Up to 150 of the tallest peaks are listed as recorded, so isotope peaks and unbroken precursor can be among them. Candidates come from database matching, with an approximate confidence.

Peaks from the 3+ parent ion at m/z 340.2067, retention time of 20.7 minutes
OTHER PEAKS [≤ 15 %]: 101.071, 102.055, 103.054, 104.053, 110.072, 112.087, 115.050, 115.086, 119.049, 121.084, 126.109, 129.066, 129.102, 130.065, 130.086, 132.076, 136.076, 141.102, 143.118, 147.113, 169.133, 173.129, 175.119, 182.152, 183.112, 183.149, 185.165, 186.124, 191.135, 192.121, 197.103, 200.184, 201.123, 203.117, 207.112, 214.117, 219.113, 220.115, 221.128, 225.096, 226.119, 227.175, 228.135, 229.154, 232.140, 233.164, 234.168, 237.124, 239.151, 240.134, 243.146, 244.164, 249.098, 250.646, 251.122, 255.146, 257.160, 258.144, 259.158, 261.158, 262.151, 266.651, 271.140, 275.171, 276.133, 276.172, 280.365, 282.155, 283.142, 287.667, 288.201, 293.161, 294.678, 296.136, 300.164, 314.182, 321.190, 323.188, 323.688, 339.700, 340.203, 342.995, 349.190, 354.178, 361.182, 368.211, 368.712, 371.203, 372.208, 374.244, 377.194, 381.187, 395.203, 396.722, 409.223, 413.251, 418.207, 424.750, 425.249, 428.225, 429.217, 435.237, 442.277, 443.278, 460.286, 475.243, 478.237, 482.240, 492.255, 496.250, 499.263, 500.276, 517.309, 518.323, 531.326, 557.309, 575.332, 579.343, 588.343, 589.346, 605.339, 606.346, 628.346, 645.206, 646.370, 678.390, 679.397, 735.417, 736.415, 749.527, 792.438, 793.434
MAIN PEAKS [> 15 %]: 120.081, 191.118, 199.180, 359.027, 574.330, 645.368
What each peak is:
- 147.113: y1 +K
- 460.286: y3 +K[GG]A
- 531.326: y4 +A
- 588.343: y5 +G
- 294.678: y5^2
- 645.368: y6 +G
- 323.188: y6^2
- 792.438: y7 +F
- 396.722: y7^2
- 227.175: b2 +LI
- 374.244: b3 +F
- 129.102: y1-H2O
- 130.086: y1-NH3
- 201.123: y2-NH3
- 442.277: y3-H2O
- 628.346: y6-NH3
- 413.251: b4-H2O
- 199.180: a2
- 101.071: internal GA-CO
- 115.050: internal GG
- 129.066: internal GA
- 233.164: internal IF-CO
- 261.158: internal IF
- 314.182: internal AK[GG]
- 371.203: internal GAK[GG]
- 428.225: internal GGAK[GG]
- 120.081: Imm-F
- 121.084: Imm-F+i
- 200.184: a2+i
- 234.168: internal IF-CO+i
- 323.688: y6^2+i
- 372.208: internal GAK[GG]+i
- 443.278: y3-H2O+i
- 589.346: y5+i
- 646.370: y6+i
- 793.434: y7+i
Plausible peptides:
1. LIFGGAK[GG]AK, 90%
2. LIFGGAKAK[GG], 5%
The doubt is over which residue is modified.
Modified residues: a diglycine remnant of ubiquitin on K7 | Error: +1.1 ppm | Bond coverage: 6 of 8 | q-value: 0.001

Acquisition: Sample organism: Arabidopsis thaliana. Experimental condition: material: seedling; treatment: dexamethasone (DEX); dose: 10 uM; time: 6 h; medium: Murashige and Skoog medium; extract: ubiquitin remnant (K-ε-GG) peptide immunoprecipitation. The sample was digested using trypsin. Acquisition: HCD on Q Exactive Plus.